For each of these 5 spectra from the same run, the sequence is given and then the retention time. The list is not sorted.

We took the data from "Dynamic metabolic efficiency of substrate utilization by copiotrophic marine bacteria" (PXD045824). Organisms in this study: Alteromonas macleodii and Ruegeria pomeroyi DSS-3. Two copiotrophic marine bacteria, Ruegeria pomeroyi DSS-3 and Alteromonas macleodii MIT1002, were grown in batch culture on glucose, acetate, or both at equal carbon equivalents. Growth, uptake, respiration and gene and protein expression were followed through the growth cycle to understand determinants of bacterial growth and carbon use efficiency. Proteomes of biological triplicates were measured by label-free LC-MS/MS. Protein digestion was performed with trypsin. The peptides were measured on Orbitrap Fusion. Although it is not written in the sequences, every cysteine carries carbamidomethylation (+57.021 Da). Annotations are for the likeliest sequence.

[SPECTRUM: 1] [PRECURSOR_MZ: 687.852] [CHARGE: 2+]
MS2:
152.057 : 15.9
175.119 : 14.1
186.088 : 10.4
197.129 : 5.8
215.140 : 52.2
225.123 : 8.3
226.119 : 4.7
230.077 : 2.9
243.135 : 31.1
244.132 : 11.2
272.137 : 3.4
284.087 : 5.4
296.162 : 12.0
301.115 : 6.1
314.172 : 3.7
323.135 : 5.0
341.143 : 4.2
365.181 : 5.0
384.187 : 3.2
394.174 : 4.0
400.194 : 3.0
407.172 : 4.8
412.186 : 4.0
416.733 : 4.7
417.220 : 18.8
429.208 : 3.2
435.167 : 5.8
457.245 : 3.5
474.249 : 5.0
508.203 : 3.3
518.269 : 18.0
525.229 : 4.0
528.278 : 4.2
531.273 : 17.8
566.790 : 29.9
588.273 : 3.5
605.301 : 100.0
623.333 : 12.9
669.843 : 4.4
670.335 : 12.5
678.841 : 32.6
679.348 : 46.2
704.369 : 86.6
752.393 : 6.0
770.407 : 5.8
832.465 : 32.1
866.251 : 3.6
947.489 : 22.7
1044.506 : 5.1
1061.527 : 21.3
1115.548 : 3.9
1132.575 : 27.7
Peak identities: 175.119 -> y1 +R, 417.220 -> y4 +GAN, 518.269 -> y5 +T, 605.301 -> y6 +S, 704.369 -> y7 +V, 832.465 -> y8 +K, 416.733 -> y8++, 947.489 -> y9 +D, 474.249 -> y9++, 1061.527 -> y10 +N, 531.273 -> y10++, 1132.575 -> y11 +A, 566.790 -> y11++, 623.333 -> y12++ +L, 243.135 -> b2 +EL, 314.172 -> b3 +A, 770.407 -> b7, 272.137 -> y2-NH3, 400.194 -> y4-NH3, 588.273 -> y6-NH3, 1044.506 -> y10-NH3, 1115.548 -> y11-NH3, 225.123 -> b2-H2O, 296.162 -> b3-H2O, 525.229 -> b5-H2O, 752.393 -> b7-H2O, 215.140 -> a2, 678.841 -> precursor-H2O++, 186.088 -> int. AN, 230.077 -> int. ND, 244.132 -> int. DK, 301.115 -> int. AND, 429.208 -> int. ANDK, 679.348 -> precursor-H2O++ iso1
Candidate: ELANDKVSTGANR
Match probability: 0.99
Retention time: 35.4 min

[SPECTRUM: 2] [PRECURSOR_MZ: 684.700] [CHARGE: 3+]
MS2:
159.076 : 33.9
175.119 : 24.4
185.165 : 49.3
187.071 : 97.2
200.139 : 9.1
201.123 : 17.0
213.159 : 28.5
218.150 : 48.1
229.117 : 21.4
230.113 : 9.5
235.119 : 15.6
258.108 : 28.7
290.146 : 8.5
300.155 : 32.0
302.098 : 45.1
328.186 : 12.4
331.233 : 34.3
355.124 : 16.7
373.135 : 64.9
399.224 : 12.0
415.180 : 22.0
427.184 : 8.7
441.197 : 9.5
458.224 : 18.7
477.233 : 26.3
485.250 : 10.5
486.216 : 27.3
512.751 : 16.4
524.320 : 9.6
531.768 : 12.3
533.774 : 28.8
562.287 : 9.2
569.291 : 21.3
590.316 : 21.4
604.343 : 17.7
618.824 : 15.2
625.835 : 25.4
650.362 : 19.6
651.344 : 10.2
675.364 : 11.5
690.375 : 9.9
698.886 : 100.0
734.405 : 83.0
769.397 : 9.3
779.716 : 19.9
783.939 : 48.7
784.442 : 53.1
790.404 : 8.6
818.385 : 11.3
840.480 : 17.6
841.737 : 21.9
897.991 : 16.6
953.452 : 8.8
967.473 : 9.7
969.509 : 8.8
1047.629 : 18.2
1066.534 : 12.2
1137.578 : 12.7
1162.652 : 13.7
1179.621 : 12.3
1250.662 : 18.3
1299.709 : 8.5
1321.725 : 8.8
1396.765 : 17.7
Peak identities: 218.150 -> y2 +AK, 331.233 -> y3 +L, 1047.629 -> y9, 524.320 -> y9++, 1162.652 -> y10 +D, 1299.709 -> y11 +H, 650.362 -> y11++, 1396.765 -> y12 +P, 698.886 -> y12++, 734.405 -> y13++ +A, 783.939 -> y14++ +V, 840.480 -> y15++ +L, 897.991 -> y16++ +D, 187.071 -> b2 +AD, 258.108 -> b3 +A, 373.135 -> b4 +D, 486.216 -> b5 +L, 200.139 -> y2-H2O, 201.123 -> y2-NH3, 690.375 -> y12-NH3++, 355.124 -> b4-H2O, 159.076 -> a2, 230.113 -> a3, 458.224 -> a5, 185.165 -> int. LV-CO, 213.159 -> int. LV, 229.117 -> int. DL, 235.119 -> int. PH, 300.155 -> int. ADL, 302.098 -> int. DAD, 328.186 -> int. DLV, 399.224 -> int. ADLV, 415.180 -> int. DADL, 784.442 -> y14++ iso1
Candidate: ADADLVAPHDGRVQYILAK
Match probability: 0.99
Retention time: 78.6 min

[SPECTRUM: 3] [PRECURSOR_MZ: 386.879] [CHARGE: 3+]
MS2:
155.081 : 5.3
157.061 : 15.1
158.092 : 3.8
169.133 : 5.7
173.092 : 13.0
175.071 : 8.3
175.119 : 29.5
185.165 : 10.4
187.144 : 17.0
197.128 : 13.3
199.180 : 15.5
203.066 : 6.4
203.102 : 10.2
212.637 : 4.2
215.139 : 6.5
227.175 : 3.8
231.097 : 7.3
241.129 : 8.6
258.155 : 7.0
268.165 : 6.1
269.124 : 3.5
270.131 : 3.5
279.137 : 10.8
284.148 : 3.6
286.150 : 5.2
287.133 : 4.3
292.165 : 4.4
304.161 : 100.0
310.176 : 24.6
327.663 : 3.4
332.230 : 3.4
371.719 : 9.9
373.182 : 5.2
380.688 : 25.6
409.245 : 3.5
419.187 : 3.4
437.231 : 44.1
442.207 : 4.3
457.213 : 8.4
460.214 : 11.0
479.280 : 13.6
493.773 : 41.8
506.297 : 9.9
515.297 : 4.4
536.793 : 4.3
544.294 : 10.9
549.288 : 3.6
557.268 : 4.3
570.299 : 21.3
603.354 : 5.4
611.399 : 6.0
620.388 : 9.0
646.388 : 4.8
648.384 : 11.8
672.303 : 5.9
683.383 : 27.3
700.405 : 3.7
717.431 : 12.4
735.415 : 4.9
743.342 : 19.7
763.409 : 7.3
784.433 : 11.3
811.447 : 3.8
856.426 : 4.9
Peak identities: 175.119 -> y1 +R, 304.161 -> y2 +E, 419.187 -> y3 +D, 380.688 -> y6++ +ANR, 437.231 -> y7++ +I, 493.773 -> y8++ +L, 544.294 -> y9++ +T, 173.092 -> b2 +AT, 158.092 -> y1-NH3, 286.150 -> y2-H2O, 287.133 -> y2-NH3, 672.303 -> y5-NH3, 743.342 -> y6-NH3, 856.426 -> y7-NH3, 155.081 -> b2-H2O, 268.165 -> b3-H2O, 187.144 -> int. TL-CO, 197.128 -> int. TL-H2O, 199.180 -> int. LI-CO, 215.139 -> int. TL, 227.175 -> int. LI, 457.213 -> int. ANRD
Candidate: ATLIANRDER
Match probability: 0.99
Retention time: 38.1 min

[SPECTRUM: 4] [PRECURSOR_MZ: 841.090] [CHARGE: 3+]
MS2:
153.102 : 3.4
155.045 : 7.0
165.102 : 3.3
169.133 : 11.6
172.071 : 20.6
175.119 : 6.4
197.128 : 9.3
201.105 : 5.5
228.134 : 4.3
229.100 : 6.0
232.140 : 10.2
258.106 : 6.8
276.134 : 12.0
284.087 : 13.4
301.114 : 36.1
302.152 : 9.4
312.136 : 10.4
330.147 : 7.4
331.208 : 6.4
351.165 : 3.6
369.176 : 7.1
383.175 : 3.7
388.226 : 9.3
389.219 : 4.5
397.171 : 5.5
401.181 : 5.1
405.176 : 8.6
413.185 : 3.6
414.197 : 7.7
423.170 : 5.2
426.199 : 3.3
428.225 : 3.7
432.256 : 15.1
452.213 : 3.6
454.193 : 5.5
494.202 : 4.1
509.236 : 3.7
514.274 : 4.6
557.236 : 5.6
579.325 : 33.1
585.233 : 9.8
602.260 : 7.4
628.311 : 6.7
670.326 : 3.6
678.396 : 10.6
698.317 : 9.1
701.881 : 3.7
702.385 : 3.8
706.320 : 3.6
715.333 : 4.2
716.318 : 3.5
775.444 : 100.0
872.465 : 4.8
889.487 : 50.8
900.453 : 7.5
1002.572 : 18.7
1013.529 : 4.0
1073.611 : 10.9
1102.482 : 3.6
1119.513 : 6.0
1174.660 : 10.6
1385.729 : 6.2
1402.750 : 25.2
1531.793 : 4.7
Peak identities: 175.119 -> y1 +R, 232.140 -> y2 +G, 331.208 -> y3 +V, 432.256 -> y4 +T, 579.325 -> y5 +F, 678.396 -> y6 +V, 775.444 -> y7 +P, 388.226 -> y7++, 889.487 -> y8 +N, 1002.572 -> y9 +L, 1073.611 -> y10 +A, 1174.660 -> y11 +T, 1402.750 -> y13 +PM, 701.881 -> y13++, 1531.793 -> y14 +E, 172.071 -> b2 +GN, 301.114 -> b3 +E, 414.197 -> b4 +I, 602.260 -> b6 +GM, 1119.513 -> b10, 872.465 -> y8-NH3, 1385.729 -> y13-NH3, 155.045 -> b2-NH3, 284.087 -> b3-NH3, 397.171 -> b4-NH3, 454.193 -> b5-NH3, 585.233 -> b6-NH3, 698.317 -> b7-NH3, 1102.482 -> b10-NH3, 169.133 -> int. PV-CO, 197.128 -> int. PV, 201.105 -> int. PM-CO, 228.134 -> int. LN, 229.100 -> int. PM, 258.106 -> int. QE, 276.134 -> int. FQ, 302.152 -> int. IGM, 312.136 -> int. PMT-H2O, 330.147 -> int. PMT, 389.219 -> int. IFQ, 405.176 -> int. FQE, 628.311 -> int. PMTALN, 702.385 -> y13++ iso1
Candidate: GNEIGMIFQEPMTALNPVFTVGR
Match probability: 0.99
Retention time: 139.9 min

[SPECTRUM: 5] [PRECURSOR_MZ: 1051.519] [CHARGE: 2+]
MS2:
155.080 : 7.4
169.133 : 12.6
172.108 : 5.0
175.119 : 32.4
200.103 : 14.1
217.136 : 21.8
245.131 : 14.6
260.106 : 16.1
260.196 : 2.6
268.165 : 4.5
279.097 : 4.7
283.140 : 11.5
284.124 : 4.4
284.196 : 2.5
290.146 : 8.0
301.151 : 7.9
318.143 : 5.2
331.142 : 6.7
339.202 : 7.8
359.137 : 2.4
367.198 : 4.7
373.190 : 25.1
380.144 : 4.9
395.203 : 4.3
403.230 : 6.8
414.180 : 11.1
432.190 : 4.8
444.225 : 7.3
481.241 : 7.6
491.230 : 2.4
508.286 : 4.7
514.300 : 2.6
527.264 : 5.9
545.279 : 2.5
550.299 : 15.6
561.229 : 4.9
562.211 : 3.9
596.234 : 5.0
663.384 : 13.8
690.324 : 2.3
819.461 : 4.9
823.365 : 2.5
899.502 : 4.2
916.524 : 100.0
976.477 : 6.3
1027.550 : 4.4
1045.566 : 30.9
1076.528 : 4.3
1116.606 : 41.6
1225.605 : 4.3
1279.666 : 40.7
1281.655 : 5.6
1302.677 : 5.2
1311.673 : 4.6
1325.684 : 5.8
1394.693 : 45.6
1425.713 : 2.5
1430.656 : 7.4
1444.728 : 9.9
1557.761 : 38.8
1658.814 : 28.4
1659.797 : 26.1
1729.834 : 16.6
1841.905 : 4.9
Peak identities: 175.119 -> y1 +R, 290.146 -> y2 +D, 403.230 -> y3 +I, 550.299 -> y4 +F, 663.384 -> y5 +I, 916.524 -> y8 +PGV, 1045.566 -> y9 +E, 1116.606 -> y10 +A, 1279.666 -> y11 +Y, 1394.693 -> y12 +D, 1557.761 -> y13 +Y, 1658.814 -> y14 +T, 1729.834 -> y15 +A, 245.131 -> b2 +IM, 373.190 -> b3 +Q, 444.225 -> b4 +A, 545.279 -> b5 +T, 823.365 -> b7 +YD, 899.502 -> y8-NH3, 1027.550 -> y9-H2O, 527.264 -> b5-H2O, 690.324 -> b6-H2O, 217.136 -> a2, 155.080 -> int. PG, 172.108 -> int. QA-CO, 200.103 -> int. QA, 260.106 -> int. MQ, 279.097 -> int. YD, 283.140 -> int. QAT-H2O, 284.124 -> int. EPG, 301.151 -> int. QAT, 331.142 -> int. MQA, 380.144 -> int. TYD, 432.190 -> int. MQAT, 514.300 -> int. PGVIF
Candidate: IMQATYDYAEPGVIFIDR
Match probability: 0.99
Retention time: 113.2 min